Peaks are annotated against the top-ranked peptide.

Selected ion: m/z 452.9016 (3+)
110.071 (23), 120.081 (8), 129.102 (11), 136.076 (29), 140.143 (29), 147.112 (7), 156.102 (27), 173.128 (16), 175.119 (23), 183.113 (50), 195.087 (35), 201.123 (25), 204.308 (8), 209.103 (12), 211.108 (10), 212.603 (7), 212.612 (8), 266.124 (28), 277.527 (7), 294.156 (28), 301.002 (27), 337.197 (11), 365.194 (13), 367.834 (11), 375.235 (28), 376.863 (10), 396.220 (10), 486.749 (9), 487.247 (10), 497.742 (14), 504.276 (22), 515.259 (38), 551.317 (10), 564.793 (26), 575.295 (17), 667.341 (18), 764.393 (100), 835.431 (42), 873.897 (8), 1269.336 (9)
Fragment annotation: 764.393 = y5, 835.431 = y6, 515.259 = y8++, 195.087 = int(GH), 136.076 = imm(Y), 294.156 = int(VGH), 375.235 = y2, 266.124 = int(GHA), 564.793 = y9++, 201.123 = a2, 175.119 = y1, 110.071 = imm(H), 504.276 = y3, 667.341 = y4, 575.295 = b6-H2O, 365.194 = int(VGHA), 209.103 = int(HA), 211.108 = b2-H2O, 487.247 = y3-NH3, 376.863 = y9+++, 486.749 = y7++
Candidate: EVVGHAPYEK[+72.0211]R (90%)
Formula: C60H93N17O19 | Error: -0.3 ppm | Backbone bonds with an ion: 9 of 10 | Source protein: 60S ribosomal protein L36 (LOC113218282, A0A6J1TS79) | Protein positions: 58-68 | Measured neutral mass: 1355.683 Da

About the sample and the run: Sample organism: Frankliniella sp. BIOUG14947-G11. Whole thrips ground in liquid nitrogen, urea lysis, TCA precipitation, trypsin digestion, anti-L-lactyllysine antibody immunoaffinity enrichment; nanoLC reversed-phase C18, 60 min gradient, Orbitrap data-dependent MS/MS (HCD). Sample conditions: material: whole insect; extract: anti-lactyllysine immunoaffinity enrichment. The digestion used trypsin. MS2 spectra: HCD, acquired on Q Exactive HF.